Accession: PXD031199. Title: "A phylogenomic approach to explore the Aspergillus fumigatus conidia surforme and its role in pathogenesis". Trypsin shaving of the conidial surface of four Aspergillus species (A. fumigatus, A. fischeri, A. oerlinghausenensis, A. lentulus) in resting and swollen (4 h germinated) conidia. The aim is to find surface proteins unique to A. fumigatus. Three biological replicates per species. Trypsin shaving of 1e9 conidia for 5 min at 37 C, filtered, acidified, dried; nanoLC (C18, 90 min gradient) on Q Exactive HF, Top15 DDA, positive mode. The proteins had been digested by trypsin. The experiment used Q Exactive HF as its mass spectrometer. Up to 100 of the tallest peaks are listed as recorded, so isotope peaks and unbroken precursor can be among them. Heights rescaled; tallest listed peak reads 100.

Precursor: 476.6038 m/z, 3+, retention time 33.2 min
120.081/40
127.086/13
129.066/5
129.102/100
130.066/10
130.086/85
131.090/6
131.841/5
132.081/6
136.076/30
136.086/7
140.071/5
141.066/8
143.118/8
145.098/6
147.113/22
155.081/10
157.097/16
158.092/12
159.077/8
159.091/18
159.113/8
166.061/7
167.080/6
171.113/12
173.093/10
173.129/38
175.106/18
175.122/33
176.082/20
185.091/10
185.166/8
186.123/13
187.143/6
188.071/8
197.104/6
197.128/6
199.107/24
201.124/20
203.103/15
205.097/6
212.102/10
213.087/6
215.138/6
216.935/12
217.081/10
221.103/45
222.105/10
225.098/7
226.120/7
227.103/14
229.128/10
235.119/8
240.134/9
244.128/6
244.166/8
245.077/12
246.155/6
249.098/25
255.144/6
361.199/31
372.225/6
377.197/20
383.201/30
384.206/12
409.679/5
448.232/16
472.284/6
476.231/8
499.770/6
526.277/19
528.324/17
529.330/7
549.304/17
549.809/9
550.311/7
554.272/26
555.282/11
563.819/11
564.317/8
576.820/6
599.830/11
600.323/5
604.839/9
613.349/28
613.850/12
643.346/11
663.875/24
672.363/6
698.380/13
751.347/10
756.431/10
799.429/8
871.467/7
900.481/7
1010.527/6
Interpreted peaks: 147.113 (y1) | 372.225 (y4) | 528.324 (y5) | 643.346 (y6) | 756.431 (y7) | 871.467 (y8) | 563.819 (y10++) | 613.349 (y11++) | 663.875 (y12++) | 203.103 (b2) | 672.363 (b6) | 900.481 (b8) | 129.102 (y1-H2O) | 130.086 (y1-NH3) | 201.124 (y2-NH3) | 1010.527 (y9-NH3) | 604.839 (y11-NH3++) | 185.091 (b2-H2O) | 175.106 (a2) | 226.120 (internal PGA) | 131.090 (y1-NH3 isotope) | 529.330 (y5 isotope) | 564.317 (y10++ isotope) | 613.850 (y11++ isotope)
Proposed sequence: TTVVRDLDRPGAK (prob. 99%)
Modified residues: none
Molecular formula: C60H106N20O20
Matched intensity: 33%
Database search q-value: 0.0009
Cleavage: one end was not made by the enzyme